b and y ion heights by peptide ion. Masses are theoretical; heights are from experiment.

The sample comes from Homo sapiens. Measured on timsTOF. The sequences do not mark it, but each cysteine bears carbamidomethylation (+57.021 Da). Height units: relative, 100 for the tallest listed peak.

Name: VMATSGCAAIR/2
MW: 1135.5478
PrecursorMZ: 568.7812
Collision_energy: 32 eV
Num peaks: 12
231.116 36 b2
302.153 69 b3
359.240 99 y3
430.277 28 y4
547.254 41 b6
590.308 42 y5
647.329 80 y6
734.361 32 y7
835.409 75 y8
906.446 100 y9
962.443 45 b10
1037.487 38 y10

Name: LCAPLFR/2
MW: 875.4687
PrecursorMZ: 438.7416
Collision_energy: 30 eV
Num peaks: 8
274.122 67 b2
322.187 52 y2
345.159 55 b3
435.271 46 y3
442.212 24 b4
532.324 100 y4
603.361 95 y5
763.392 66 y6

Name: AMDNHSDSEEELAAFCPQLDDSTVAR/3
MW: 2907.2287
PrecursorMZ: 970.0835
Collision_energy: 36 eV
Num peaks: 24
345.224 34 y3
446.272 12 y4
533.304 33 y5
551.280 57 y10^2
623.220 65 b11^2
631.296 44 y11^2
648.331 70 y6
679.762 51 b12^2
704.830 100 y12^2
715.280 77 b13^2
750.799 88 b14^2
763.358 48 y7
775.867 48 y14^2
824.333 85 b15^2
876.442 26 y8
904.349 26 b16^2
1073.446 33 b19^2
1101.553 75 y10
1245.432 25 b11
1261.584 28 y11
1332.047 17 b24^2
1353.583 40 y24^2
1408.653 46 y12
1500.591 12 b14

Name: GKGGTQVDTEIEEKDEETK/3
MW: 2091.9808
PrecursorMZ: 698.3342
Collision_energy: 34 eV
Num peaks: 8
560.772 79 y9^2
621.273 48 y5
878.410 64 y7
923.421 100 b17^2
954.439 53 y17^2
973.458 44 b10
973.945 63 b18^2
1007.453 47 y8

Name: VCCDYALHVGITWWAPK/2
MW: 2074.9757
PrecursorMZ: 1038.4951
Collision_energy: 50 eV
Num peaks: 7
244.166 46 y2
315.203 8 y3
535.164 53 b4
698.227 53 b5
958.515 45 y8
1057.583 58 y9
1307.726 100 y11

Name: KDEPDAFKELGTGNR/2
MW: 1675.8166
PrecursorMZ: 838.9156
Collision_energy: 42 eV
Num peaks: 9
373.172 35 b3
504.252 39 y5
585.251 46 b5
617.337 41 y6
746.379 33 y7
874.474 30 y8
1021.543 45 y9
1092.580 100 y10
1304.659 57 y12

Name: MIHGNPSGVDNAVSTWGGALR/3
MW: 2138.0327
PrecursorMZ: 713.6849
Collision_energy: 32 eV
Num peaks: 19
416.262 43 y4
473.283 42 y5
504.732 58 b10^2
553.255 60 b5
561.753 100 b11^2
597.272 65 b12^2
646.806 51 b13^2
659.362 61 y6
737.340 37 b7
760.410 24 y7
794.361 62 b8
847.442 66 y8
893.430 18 b9
926.426 45 b19^2
946.510 99 y9
1008.457 23 b10
1017.548 39 y10
1122.500 38 b11
1193.537 30 b12

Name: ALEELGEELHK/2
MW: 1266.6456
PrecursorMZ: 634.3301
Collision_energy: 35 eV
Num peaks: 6
284.172 86 y2
314.171 81 b3
712.362 74 y6
825.446 100 y7
954.489 33 y8
1083.532 79 y9